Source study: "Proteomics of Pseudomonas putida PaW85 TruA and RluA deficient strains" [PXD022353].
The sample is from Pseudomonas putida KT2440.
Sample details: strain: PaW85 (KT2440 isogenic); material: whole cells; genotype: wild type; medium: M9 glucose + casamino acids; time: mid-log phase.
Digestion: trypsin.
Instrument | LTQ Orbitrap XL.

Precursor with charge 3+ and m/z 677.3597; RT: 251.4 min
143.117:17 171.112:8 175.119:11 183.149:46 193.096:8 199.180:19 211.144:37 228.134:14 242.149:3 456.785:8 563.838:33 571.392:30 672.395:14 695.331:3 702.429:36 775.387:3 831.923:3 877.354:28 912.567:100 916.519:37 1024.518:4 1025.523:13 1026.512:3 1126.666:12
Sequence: TADLM[Oxidation]EAEIQPLMGLLIR
Posterior probability: 0.90
Formula: C88H152N22O28S2
Monoisotopic mass: 2029.0588 Da
Explained intensity: 66%
Bond coverage: 5 of 17
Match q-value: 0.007
Source protein: Bifunctional protein PutA (putA, Q88D80)
Location: 711-728
Neutral mass: 2029.057 Da
Residues whose order the peaks leave open: T1-E8, I9-Q10, P11-L12, G14-I17
Assigned peaks:
| m/z | ion |
|---|---|
| 175.119 | y1 |
| 571.392 | y5 |
| 702.429 | y6 |
| 912.567 | y8 |
| 456.785 | y8++ |
| 877.354 | b8 |
| 143.117 | int GL-CO |
| 171.112 | int GL |
| 183.149 | int PL-CO |
| 211.144 | int PL |
| 242.149 | int IQ |